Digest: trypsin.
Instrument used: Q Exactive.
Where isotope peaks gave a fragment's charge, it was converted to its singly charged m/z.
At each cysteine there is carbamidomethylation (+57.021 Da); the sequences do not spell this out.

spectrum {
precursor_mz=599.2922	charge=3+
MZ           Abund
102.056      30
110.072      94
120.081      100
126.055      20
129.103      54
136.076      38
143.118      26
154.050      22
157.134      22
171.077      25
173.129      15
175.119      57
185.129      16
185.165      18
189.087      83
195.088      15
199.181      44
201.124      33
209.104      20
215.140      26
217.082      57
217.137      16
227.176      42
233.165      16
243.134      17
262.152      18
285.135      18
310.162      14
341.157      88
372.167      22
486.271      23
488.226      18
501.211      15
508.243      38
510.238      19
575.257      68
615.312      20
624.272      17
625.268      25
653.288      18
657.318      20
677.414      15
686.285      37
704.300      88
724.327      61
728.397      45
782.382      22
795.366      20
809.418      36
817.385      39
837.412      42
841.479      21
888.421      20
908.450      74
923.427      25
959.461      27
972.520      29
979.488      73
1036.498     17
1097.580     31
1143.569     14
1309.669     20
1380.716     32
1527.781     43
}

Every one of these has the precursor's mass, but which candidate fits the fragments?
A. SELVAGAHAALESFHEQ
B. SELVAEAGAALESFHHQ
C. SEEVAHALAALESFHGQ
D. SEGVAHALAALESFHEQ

Answer: C

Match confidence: very strong
Peaks accounted for: 102.056 E immonium; 110.072 H immonium; 120.081 F immonium; 157.134 internal-AL-CO; 185.129 internal-AL; 189.087 a(2); 195.088 internal-HG; 209.104 internal-AH; 215.140 internal-LE-CO; 217.082 b(2); 243.134 internal-LE; 285.135 internal-FH; 341.157 y(3); 372.167 internal-SFH; 488.226 y(4); 501.211 internal-ESFH; 575.257 y(5); 653.288 b(6); 686.285 y(6)-H2O; 704.300 y(6); 724.327 b(7); 809.418 a(8); 817.385 y(7); 837.412 b(8); 888.421 y(8); 908.450 b(9); 959.461 y(9); 979.488 b(10)